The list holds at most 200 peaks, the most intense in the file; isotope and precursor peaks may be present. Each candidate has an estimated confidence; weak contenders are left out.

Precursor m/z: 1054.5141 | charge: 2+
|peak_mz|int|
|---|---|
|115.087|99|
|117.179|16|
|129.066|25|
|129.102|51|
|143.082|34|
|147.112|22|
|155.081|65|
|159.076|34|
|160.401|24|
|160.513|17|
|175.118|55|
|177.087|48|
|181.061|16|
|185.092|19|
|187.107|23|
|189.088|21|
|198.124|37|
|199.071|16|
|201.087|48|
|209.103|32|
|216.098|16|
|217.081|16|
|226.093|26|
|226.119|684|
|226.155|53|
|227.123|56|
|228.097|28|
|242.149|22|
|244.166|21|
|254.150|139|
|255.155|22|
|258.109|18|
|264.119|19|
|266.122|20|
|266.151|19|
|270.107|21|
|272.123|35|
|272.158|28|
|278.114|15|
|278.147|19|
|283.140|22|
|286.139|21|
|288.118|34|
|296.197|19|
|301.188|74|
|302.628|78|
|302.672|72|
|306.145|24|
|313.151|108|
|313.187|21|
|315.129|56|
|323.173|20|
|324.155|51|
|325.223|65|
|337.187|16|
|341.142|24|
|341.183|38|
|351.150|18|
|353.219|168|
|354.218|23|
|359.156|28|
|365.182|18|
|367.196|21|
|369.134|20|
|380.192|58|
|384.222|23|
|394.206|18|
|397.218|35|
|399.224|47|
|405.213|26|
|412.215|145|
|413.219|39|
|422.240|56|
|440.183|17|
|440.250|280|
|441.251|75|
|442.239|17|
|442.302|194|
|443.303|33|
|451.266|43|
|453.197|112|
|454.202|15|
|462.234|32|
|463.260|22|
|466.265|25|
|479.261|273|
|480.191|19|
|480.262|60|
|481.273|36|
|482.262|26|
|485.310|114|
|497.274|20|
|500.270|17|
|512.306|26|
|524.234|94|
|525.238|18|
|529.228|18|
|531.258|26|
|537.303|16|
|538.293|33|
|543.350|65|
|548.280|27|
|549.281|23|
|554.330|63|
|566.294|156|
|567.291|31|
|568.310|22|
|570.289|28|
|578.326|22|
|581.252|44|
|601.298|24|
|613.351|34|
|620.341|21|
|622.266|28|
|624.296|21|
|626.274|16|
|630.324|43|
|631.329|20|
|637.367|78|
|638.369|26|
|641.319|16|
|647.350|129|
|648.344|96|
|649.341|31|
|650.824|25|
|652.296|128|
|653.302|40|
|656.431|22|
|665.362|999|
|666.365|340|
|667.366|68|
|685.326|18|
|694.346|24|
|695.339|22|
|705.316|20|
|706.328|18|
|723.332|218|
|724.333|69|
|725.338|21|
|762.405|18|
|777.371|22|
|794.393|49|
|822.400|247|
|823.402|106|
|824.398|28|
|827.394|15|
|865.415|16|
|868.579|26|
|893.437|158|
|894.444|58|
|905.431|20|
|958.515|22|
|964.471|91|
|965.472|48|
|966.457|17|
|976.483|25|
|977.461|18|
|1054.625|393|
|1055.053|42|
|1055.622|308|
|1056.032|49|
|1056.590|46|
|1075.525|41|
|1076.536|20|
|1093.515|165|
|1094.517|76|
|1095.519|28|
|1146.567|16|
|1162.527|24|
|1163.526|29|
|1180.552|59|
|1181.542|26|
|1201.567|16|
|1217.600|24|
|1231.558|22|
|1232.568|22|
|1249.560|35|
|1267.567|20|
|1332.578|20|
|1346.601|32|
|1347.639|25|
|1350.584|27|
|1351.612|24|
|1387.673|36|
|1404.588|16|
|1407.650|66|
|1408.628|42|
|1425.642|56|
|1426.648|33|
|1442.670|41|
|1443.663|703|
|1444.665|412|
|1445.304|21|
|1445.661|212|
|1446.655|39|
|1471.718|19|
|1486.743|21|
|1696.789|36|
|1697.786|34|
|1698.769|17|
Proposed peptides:
1. VSPQPGVPPEEAGAAVAAESSTG (confidence 90%)
Elemental formula: C89H142N24O35
Error: +3.2 ppm
Share of listed intensity explained: 42%
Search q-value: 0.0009
Observed mass: 2107.014 Da
Termini: one end was not made by the enzyme
Residues whose order the peaks leave open: V1-S2, P3-Q4, P5-G6, E10-A15, T22-G23
Ions assigned:
* 665.362 = b7
* 1443.663 = y16
* 1444.665 = y16 isotope
* 666.365 = b7 isotope
* 479.261 = int PQPGV
* 1445.661 = y16 2nd isotope
* 566.294 = b6
* 412.215 = b4
* 254.150 = int PGV
* 647.350 = b7-H2O
* 453.197 = int PPEE
* 313.151 = int SPQ
* 648.344 = b7-NH3
* 524.234 = int PPEEA
* 637.367 = a7
* 667.366 = b7 2nd isotope
* 480.262 = int PQPGV isotope
* 380.192 = int PQPG
* 1425.642 = y16-H2O
* 324.155 = int PPE
* 177.087 = y2
* 581.252 = int PPEEAG
* 413.219 = b4 isotope
* 1446.655 = y16 3rd isotope
* 1696.789 = y19
* 1387.673 = b15
* 1249.560 = y14
* 272.123 = int AAE
* 159.076 = y2-H2O
* 288.118 = int AES
* 1697.786 = y19 isotope
* 1426.648 = y16-H2O isotope
* 1346.601 = y15
* 359.156 = int AAES
* 622.266 = y7
* 548.280 = b6-H2O
* 638.369 = a7 isotope
* 306.145 = int PPE-H2O
* 384.222 = a4
* 187.107 = b2
* 242.149 = int AAV
* 1231.558 = y14-H2O
* 1232.568 = y14-H2O isotope
* 255.155 = int PGV isotope
* 283.140 = int QPG
* 1486.743 = b16
* 313.187 = int AAVA
* 270.107 = int AES-H2O
* 323.173 = int PQP
* 264.119 = y3
* 266.151 = b3-H2O
* 480.191 = y5
* 258.109 = int EAG
* 351.150 = y4
* 394.206 = b4-H2O
* 525.238 = int PPEEA isotope
* 762.405 = b8
* 454.202 = int PPEE isotope

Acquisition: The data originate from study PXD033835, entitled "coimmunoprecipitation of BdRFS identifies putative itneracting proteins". Source species: Brachypodium distachyon. Co-IP eluates run briefly on 12.5% SDS-PAGE, excised as single band, reduced, alkylated, in-gel trypsin digested; nanoLC on C18 PepMap 25 cm, 30 min gradient; Q Exactive HF-X top-15 DDA with HCD. Conditions of this sample: material: leaf; health: healthy; extract: co-immunoprecipitation eluate, in-gel trypsin digest. The proteins underwent trypsin digestion. Fragmentation | HCD.